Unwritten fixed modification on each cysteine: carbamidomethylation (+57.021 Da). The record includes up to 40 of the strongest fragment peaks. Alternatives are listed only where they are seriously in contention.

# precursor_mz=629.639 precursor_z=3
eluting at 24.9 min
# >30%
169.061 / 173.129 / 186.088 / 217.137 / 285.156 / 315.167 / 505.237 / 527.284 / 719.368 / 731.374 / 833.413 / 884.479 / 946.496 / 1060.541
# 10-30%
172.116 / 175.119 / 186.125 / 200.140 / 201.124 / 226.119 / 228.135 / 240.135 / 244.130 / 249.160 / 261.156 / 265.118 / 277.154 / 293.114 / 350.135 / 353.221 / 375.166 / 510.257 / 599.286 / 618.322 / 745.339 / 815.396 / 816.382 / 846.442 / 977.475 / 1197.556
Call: ANVLYEGYMNKDDINK
Confidence: 90%
Runners-up: none in contention
Calculated mass: 1885.8880 Da; Backbone bonds with an ion: 7 of 15; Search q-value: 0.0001; Observed mass: 1885.895 Da; Order taken from the database: A1-N2, Y5-E6, G7-Y8, N10-I14, N15-K16
Ions assigned: 169.061 is b2-NH3, 186.088 is b2, 244.130 is y2-NH3, 261.156 is y2, 285.156 is b3, 350.135 is int. YEG, 599.286 is y10++, 745.339 is y12++, 846.442 is y7, 977.475 is y8, 1197.556 is y10

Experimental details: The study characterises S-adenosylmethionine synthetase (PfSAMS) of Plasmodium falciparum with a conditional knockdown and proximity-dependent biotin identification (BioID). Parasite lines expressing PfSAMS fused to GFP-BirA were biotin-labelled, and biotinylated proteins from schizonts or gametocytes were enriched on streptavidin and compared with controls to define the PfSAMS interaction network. Recorded for this sample: organism: Plasmodium falciparum; strain: NF54; extract: streptavidin pull-down of biotinylated proteins; method: nanoLC-MS/MS Orbitrap Exploris 480 DDA positive mode. Digestion protease: trypsin. Fragmentation was carried out by HCD.